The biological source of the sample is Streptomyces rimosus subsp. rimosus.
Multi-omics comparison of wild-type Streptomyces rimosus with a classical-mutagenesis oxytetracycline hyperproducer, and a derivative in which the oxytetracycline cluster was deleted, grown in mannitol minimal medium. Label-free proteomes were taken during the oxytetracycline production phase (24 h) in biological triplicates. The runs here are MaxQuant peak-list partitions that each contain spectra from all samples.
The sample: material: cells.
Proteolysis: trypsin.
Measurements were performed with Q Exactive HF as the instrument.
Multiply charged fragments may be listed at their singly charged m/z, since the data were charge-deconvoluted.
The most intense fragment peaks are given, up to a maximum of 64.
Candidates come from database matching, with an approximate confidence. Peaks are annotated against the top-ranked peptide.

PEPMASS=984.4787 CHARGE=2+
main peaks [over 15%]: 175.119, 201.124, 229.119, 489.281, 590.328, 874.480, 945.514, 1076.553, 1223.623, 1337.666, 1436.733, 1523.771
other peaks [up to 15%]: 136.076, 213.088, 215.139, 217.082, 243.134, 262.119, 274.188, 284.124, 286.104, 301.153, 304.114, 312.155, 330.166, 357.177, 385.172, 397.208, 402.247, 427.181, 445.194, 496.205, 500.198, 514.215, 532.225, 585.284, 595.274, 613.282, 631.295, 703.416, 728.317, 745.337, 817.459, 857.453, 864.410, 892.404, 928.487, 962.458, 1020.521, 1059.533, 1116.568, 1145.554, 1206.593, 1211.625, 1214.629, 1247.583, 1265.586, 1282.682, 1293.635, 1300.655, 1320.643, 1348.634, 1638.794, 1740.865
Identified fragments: 175.119 y1 | 201.124 a2 | 215.139 internal LT | 217.082 internal TD | 229.119 b2 | 262.119 internal NF | 274.188 y2 | 286.104 internal TDS-H2O | 301.153 internal SVN | 304.114 internal TDS | 312.155 b3-H2O | 330.166 b3 | 402.247 y3 | 427.181 b4-H2O | 445.194 b4 | 489.281 y4 | 514.215 b5-H2O | 532.225 b5 | 590.328 y5 | 613.282 b6-H2O | 631.295 b6 | 703.416 y6 | 728.317 b7-NH3 | 745.337 b7 | 817.459 y7 | 857.453 y8-NH3 | 864.410 a8 | 874.480 y8 | 892.404 b8 | 928.487 y9-NH3 | 945.514 y9 | 1059.533 y10-NH3 | 1076.553 y10 | 1206.593 y11-NH3 | 1223.623 y11 | 1320.643 y12-NH3 | 1337.666 y12 | 1436.733 y13 | 1523.771 y14 | 1638.794 y15
Candidate: DLTDSVNFMAGNLTSQVR
Probability correct: 99%
Lower-ranked matches: none
Modifications: none; Chemical formula: C82H134N24O30S; Precursor error: +0.5 ppm; Explained intensity: 86%; Backbone bonds with an ion: 16 of 17; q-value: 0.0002; Protein match: histidine kinase (barA1, A0ABY3YRU7)